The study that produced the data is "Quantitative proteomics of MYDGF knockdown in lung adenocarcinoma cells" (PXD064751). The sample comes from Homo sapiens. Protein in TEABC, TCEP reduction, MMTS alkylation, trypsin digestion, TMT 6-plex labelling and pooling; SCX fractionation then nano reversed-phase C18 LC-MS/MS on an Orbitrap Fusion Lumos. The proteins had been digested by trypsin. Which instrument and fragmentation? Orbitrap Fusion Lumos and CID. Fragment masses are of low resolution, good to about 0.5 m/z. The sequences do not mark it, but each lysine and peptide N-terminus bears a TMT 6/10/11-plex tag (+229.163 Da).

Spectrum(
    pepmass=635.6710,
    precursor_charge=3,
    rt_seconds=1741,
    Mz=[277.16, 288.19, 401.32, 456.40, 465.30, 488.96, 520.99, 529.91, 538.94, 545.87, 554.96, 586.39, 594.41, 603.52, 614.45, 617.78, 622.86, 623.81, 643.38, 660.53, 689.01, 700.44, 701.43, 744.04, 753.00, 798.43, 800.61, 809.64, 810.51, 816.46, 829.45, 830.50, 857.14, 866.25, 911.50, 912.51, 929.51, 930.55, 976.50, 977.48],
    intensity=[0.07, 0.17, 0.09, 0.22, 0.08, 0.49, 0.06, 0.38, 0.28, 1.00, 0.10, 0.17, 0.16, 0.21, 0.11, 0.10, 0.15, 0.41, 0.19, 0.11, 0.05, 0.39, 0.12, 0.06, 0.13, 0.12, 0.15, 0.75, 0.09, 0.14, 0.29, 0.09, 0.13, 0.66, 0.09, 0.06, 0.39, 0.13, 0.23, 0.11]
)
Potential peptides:
  VEVDGSIM(ox)EGGGQILR (99%)
Bonds covered: 11 of 15
Protein: RNA 3'-terminal phosphate cyclase (RTCA, O00442)
Residues: 6-21
Species: Homo sapiens
Observed mass: 1903.991 Da
Labelled peaks: [(288.19, "y2"), (401.32, "y3"), (586.39, "y5"), (643.38, "y6"), (700.44, "y7"), (829.45, "y8"), (976.50, "y9"), (488.96, "y9++"), (617.78, "y12++"), (816.46, "b6"), (929.51, "b7"), (465.30, "b7++"), (538.94, "b8++"), (603.52, "b9++"), (660.53, "b11++"), (689.01, "b12++"), (753.00, "b13++"), (809.64, "b14++"), (866.25, "b15++"), (798.43, "b6-H2O"), (911.50, "b7-H2O"), (529.91, "b8-H2O++"), (594.41, "b9-H2O++"), (622.86, "b10-H2O++"), (744.04, "b13-H2O++"), (800.61, "b14-H2O++"), (857.14, "b15-H2O++"), (830.50, "y8 M+1"), (912.51, "b7-H2O M+1"), (930.55, "b7 M+1"), (977.48, "y9 M+1")]